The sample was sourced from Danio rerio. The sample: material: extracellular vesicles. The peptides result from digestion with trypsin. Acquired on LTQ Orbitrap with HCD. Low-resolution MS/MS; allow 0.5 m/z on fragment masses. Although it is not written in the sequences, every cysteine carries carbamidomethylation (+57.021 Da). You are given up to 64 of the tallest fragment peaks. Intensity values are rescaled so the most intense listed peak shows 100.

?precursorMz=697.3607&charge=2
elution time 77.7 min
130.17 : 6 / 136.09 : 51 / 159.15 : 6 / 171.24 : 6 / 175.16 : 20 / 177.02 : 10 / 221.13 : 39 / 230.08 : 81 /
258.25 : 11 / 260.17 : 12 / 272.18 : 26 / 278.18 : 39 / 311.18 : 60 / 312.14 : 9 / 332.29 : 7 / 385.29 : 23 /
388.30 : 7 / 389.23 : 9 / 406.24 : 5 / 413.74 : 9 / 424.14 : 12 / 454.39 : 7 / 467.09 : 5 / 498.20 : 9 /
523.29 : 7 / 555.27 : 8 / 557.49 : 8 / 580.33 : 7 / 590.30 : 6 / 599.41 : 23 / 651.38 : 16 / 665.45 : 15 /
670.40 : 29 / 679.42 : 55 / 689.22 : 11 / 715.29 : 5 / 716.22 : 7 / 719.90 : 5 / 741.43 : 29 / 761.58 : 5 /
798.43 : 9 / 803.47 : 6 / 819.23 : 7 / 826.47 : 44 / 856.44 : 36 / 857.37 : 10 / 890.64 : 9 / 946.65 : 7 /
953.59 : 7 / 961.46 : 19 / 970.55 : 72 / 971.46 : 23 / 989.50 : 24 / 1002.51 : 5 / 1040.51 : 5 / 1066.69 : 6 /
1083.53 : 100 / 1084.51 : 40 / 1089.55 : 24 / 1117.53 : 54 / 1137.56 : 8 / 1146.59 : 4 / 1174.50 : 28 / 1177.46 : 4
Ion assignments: 175.16: y_1+ +R; 272.18: y_2+ +P; 385.29: y_3+ +L; 498.20: y_4+ +I; 599.41: y_5+ +T; 670.40: y_6+ +A; 741.43: y_7+ +A; 856.44: y_8+ +D; 970.55: y_9+ +N; 1083.53: y_10+ +I; 311.18: b_2+ +YM[+15.9949]; 424.14: b_3+ +I; 953.59: y_9-NH3+; 1066.69: y_10-NH3+; 406.24: b_3-H2O+; 857.37: y_8+ iso1; 971.46: y_9+ iso1; 1084.51: y_10+ iso1
Possible sequences:
  YM[+15.9949]INDAATILPR (99%)
PTMs: oxidation on M2
Molecular formula: C61H100N16O19S
Bonds covered: 10 of 11
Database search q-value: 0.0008
Precursor neutral mass: 1392.707 Da